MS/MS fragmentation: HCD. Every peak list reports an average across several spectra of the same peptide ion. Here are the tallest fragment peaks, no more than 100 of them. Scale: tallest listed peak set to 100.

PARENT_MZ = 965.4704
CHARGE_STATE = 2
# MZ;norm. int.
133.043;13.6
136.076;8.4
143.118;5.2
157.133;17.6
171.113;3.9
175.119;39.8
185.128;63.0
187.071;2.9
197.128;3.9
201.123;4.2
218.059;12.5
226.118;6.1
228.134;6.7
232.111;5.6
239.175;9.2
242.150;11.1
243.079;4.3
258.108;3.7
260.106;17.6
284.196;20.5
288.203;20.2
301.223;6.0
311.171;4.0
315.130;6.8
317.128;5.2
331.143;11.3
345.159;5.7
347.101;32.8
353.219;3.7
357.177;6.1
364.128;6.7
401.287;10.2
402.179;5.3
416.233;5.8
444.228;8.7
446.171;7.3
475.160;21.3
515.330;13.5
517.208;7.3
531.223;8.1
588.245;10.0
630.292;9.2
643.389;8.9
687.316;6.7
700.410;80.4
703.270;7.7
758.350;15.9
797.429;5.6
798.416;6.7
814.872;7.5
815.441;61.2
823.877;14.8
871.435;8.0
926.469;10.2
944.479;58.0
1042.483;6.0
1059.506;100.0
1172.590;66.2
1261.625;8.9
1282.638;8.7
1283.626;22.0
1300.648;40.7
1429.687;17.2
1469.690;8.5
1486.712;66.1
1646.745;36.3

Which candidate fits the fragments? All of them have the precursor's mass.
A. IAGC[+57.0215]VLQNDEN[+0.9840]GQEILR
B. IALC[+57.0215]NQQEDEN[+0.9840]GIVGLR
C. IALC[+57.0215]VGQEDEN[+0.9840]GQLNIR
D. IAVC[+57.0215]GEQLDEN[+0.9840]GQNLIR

D

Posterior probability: 99%
Peaks accounted for: [(175.119, "y1"), (288.203, "y2"), (401.287, "y3"), (515.330, "y4"), (643.389, "y5"), (700.410, "y6"), (815.441, "y7"), (944.479, "y8"), (1059.506, "y9"), (1172.590, "y10"), (1300.648, "y11"), (1429.687, "y12"), (1486.712, "y13"), (1646.745, "y14"), (823.877, "y14++"), (185.128, "b2"), (284.196, "b3"), (444.228, "b4"), (630.292, "b6"), (758.350, "b7"), (871.435, "b8"), (798.416, "y7-NH3"), (926.469, "y8-H2O"), (1042.483, "y9-NH3"), (1282.638, "y11-H2O"), (1283.626, "y11-NH3"), (1469.690, "y13-NH3"), (814.872, "y14-H2O++"), (157.133, "a2"), (416.233, "a4"), (143.118, "int. AV-CO"), (171.113, "int. AV"), (187.071, "int. GE"), (218.059, "int. C[+57.0215]G"), (228.134, "int. NL"), (232.111, "int. VC[+57.0215]-CO"), (242.150, "int. QL"), (258.108, "int. EQ"), (260.106, "int. VC[+57.0215]"), (315.130, "int. GEQ"), (317.128, "int. VC[+57.0215]G"), (331.143, "int. AVC[+57.0215]"), (347.101, "int. C[+57.0215]GE"), (357.177, "int. QLD"), (446.171, "int. VC[+57.0215]GE"), (475.160, "int. C[+57.0215]GEQ"), (133.043, "Imm-C(cam)")]